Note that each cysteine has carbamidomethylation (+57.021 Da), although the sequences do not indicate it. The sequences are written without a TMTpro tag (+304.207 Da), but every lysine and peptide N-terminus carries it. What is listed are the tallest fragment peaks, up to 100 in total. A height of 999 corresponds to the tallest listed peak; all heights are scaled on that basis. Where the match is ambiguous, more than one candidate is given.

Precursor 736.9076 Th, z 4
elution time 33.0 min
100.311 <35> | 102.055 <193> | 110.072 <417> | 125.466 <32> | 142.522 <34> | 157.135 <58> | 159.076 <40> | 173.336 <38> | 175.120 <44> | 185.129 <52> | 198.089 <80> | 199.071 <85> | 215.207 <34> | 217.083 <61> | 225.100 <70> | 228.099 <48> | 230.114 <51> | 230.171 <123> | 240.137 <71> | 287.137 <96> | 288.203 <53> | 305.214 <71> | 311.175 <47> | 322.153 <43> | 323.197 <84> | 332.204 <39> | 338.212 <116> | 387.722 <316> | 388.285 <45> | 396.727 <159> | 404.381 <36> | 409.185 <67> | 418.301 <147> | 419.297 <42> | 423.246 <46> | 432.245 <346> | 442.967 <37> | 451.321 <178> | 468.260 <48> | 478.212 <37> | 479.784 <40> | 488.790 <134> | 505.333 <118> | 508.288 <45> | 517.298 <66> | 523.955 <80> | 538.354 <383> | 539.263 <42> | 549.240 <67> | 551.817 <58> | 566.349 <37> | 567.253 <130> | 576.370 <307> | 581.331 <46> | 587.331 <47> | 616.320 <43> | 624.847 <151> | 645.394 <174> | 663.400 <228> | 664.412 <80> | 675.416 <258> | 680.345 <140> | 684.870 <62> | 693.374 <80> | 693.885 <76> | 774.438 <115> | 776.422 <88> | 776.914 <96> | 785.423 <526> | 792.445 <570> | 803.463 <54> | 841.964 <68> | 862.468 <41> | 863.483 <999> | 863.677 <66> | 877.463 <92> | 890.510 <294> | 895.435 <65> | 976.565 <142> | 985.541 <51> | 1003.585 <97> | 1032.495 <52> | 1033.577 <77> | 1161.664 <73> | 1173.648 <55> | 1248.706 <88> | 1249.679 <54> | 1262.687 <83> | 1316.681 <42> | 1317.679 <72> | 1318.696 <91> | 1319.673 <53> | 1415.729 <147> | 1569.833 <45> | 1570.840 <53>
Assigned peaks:
451.321 → y1
538.354 → y2
675.416 → y3
338.212 → y3^2+
803.463 → y4
890.510 → y5
1003.585 → y6
1161.664 → y8
581.331 → y8^2+
1248.706 → y9
624.847 → y9^2+
693.374 → y10^2+
1569.833 → y12
785.423 → y12^2+
523.955 → y12^3+
841.964 → y13^2+
877.463 → y14^2+
418.301 → b1
505.333 → b2
576.370 → b3
663.400 → b4
792.445 → b5
863.483 → b6
976.565 → b7
1033.577 → b8
1262.687 → b11
684.870 → y10-17^2+
776.422 → y12-18^2+
776.914 → y12-17^2+
645.394 → b4-18
774.438 → b5-18
1173.648 → b10-18
157.135 → int. AL-28
159.076 → int. SA
185.129 → int. AL
199.071 → int. SE-18
217.083 → int. SE
225.100 → int. SH
230.114 → int. SAA
287.137 → int. GSAA
322.153 → int. PSH
409.185 → int. PSHS
567.253 → int. PSHSSA
102.055 → E immonium
110.072 → H immonium
305.214 → tag ion
1570.840 → y12 isotope
Rank 1: LSASEALGSAALPSHSSAISQHSK
Est. probability: 0.99
Calculated monoisotopic mass: 2943.5911 Da; Error: +3.5 ppm; Matched intensity: 68%; Residues the ladder does not order: S9-A10, P13-S14, S17-A18

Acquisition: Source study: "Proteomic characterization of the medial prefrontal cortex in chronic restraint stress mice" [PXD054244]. Sample origin: Mus musculus. Conditions of this sample: material: medial prefrontal cortex. Proteolytic enzyme: trypsin. Mass spectrometer: Orbitrap Fusion Lumos.